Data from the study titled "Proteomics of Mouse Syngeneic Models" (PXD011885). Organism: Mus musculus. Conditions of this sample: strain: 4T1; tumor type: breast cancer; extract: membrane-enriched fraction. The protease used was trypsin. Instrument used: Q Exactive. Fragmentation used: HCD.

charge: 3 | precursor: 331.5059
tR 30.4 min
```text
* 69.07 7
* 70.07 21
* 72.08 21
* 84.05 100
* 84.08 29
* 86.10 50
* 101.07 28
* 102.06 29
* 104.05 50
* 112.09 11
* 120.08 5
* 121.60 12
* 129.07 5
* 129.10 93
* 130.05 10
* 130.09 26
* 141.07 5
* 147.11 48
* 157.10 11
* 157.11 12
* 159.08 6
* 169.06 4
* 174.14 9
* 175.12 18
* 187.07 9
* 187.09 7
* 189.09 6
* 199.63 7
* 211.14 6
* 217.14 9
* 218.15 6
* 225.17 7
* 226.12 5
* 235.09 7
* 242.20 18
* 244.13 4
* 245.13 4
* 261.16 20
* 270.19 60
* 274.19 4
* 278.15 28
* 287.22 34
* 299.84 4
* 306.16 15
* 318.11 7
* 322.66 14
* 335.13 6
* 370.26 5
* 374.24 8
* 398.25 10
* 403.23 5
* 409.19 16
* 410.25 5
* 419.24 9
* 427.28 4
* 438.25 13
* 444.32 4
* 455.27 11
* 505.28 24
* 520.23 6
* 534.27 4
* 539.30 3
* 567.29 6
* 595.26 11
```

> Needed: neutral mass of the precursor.
Subtract 1.00728 from the m/z and multiply the result by 3: 991.496 Da.

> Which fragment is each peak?
147.11 = y1, 278.15 = y2, 409.19 = y3, 595.26 = y5, 270.19 = b2, 398.25 = b3, 199.63 = b3++, 455.27 = b4, 129.10 = y1-H2O, 130.09 = y1-NH3, 520.23 = y4-H2O, 438.25 = b4-NH3, 567.29 = b5-NH3, 242.20 = a2, 370.26 = a3, 427.28 = a4, 318.11 = int(GEM), 84.05 = immonium E-H2O, 84.08 = immonium K-NH3, 86.10 = immonium L/I, 101.07 = immonium Q, 102.06 = immonium E, 104.05 = immonium M, 112.09 = immonium R-NH3

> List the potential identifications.
RLQGEMMK
How sure: 0.99
Runners-up: n/a

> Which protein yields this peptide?
Vesicle-associated membrane protein-associated protein A (Vapa, Q9WV55), residues 181 to 188.

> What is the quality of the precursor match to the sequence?
That is an error of +1.6 ppm, since the calculated m/z is 331.5054.

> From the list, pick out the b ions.
b2, b3 and b4.

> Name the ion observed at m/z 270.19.
The signal at m/z 270.19 corresponds to b2, namely the first 2 residues (RL), charge 1+.